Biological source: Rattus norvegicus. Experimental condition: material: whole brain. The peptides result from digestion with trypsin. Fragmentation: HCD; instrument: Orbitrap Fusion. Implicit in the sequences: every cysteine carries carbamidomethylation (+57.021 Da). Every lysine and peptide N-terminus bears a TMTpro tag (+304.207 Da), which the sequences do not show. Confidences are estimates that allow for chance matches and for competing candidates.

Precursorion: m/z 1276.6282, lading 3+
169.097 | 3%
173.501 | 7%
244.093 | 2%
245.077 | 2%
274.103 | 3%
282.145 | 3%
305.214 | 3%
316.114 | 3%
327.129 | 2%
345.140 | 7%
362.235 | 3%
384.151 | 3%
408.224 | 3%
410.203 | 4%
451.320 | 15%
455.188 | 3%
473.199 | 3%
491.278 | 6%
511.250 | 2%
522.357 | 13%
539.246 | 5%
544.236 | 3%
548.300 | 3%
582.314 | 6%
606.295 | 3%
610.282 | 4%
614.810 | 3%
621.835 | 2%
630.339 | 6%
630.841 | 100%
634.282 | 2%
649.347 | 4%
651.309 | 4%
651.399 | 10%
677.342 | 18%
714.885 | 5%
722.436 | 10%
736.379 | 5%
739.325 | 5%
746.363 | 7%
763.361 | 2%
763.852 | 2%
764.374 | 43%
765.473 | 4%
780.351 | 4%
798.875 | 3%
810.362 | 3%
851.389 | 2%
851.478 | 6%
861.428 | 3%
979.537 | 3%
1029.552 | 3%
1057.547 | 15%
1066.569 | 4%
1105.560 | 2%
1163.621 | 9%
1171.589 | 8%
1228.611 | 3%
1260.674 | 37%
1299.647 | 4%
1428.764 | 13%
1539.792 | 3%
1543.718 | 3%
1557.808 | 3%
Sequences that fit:
#1 GEGESPPVNGADEAAGATGDAIEPAPPSQEAEAK: 99%
Mods: only the fixed ones
Precursor error: -0.1 ppm
Intensity explained: 86%
Bond coverage: 22 of 33
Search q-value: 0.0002
Organism: Rattus norvegicus
Neutral mass: 3826.863 Da
Assignments: y9²⁺ = 630.84; b5 = 764.37; y9 = 1260.67; b4 = 677.34; y1 = 451.32; b8 = 1057.55; y2 = 522.36; y11 = 1428.76; y4 = 722.44; y3 = 651.40; y8 = 1163.62; b9 = 1171.59; b5-H2O = 746.36; int SQE = 345.14; y5 = 851.48; y8²⁺ = 582.31; b2 = 491.28; y11²⁺ = 714.89; int PPSQE = 539.25; a5 = 736.38; y7 = 1066.57; b11 = 1299.65; int PPSQEA = 610.28; int PPSQ = 410.20; a4 = 649.35; int SPP = 282.15; b6 = 861.43; b10 = 1228.61; y6 = 979.54; int GES = 274.10; int EGE = 316.11; a8 = 1029.55; int PPVN = 408.22; y12-H2O = 1539.79; b3 = 548.30; y12 = 1557.81; b13 = 1543.72; b1 = 362.24; int PA = 169.10; intact tag = 305.21; y9-H2O²⁺ = 621.84; int GAD = 244.09; int DE = 245.08; int SQE-H2O = 327.13